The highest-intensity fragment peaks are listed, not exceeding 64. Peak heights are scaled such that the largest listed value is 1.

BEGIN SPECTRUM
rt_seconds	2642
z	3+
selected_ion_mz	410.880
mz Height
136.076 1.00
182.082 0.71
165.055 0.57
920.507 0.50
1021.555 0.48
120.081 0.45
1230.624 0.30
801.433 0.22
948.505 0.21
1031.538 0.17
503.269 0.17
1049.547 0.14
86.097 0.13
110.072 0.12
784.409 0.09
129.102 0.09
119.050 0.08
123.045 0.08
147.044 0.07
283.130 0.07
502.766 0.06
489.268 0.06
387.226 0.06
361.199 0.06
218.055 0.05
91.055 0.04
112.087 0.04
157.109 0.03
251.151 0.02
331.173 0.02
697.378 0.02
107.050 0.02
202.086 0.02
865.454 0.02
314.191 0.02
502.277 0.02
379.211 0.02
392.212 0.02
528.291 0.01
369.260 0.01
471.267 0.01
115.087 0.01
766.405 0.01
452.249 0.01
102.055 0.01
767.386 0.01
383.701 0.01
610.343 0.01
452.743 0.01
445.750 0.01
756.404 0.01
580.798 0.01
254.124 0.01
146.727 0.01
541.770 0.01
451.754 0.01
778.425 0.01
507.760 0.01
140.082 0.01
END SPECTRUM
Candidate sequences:
* RSLNRSSFTY (high)
Modified residues: none; Elemental formula: C53H83N17O17; Monoisotopic mass: 1229.6153 Da; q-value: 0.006; Source protein: Plexin-A3 (PLXNA3, P51805); Residues: 1112-1121; Precursor neutral mass: 1229.618 Da; Residues the ladder does not order: R1-N4
Fragment assignments:
86.097: imm L/I
112.087: imm R-NH3
120.081: imm F
136.076: imm Y
182.082: y(1)
283.130: y(2)
314.191: b(5)^2
331.173: RSS internal
392.212: b(7)-H2O^2
471.267: b(4)
610.343: b(5)-NH3
697.378: b(6)-NH3
784.409: b(7)-NH3
801.433: b(7)
920.507: a(8)
948.505: b(8)
1021.555: a(9)
1031.538: b(9)-H2O
1049.547: b(9)
1230.624: p

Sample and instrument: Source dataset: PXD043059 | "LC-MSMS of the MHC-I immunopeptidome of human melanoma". Taxonomy: Homo sapiens. The experiment did not involve protease digestion of the sample. Measured on orbitrap.